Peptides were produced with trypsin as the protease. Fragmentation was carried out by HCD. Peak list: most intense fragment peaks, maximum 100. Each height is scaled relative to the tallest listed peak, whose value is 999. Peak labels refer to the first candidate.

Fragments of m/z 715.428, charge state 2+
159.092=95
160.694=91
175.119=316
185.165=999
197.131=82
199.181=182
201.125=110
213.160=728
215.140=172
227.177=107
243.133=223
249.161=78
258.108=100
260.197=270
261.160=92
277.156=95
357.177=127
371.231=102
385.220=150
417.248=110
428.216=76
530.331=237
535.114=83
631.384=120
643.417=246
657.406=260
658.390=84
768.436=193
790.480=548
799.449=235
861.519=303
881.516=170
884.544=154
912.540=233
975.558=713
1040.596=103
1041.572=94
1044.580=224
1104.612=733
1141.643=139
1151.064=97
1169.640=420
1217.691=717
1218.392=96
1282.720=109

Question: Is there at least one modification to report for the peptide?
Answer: No modification to report.

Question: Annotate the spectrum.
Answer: y1+ +R 175.119 | y3+ +IE 417.248 | y4+ +I 530.331 | y5+ +I 643.417 | y6+ +F 790.480 | y7+ +A 861.519 | y8+ +N 975.558 | y9+ +E 1104.612 | y10+ +L 1217.691 | b2+ +LV 213.160 | a2+ 185.165 | int(II-CO) 199.181 | int(LE-CO) 215.140 | int(II) 227.177 | int(LE) 243.133 | int(FI) 261.160 | int(LEN) 357.177 | int(LENA) 428.216

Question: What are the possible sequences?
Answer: {"LVLENAFIIIER": "99%"}

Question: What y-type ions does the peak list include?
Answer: y1, y3, y4, y5, y6, y7, y8, y9 and y10.

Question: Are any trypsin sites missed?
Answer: No.

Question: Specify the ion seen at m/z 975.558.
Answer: For m/z 975.558, the assignment is y8+: the last 8 residues (NAFIIIER), charge 1+.

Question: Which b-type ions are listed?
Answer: b2.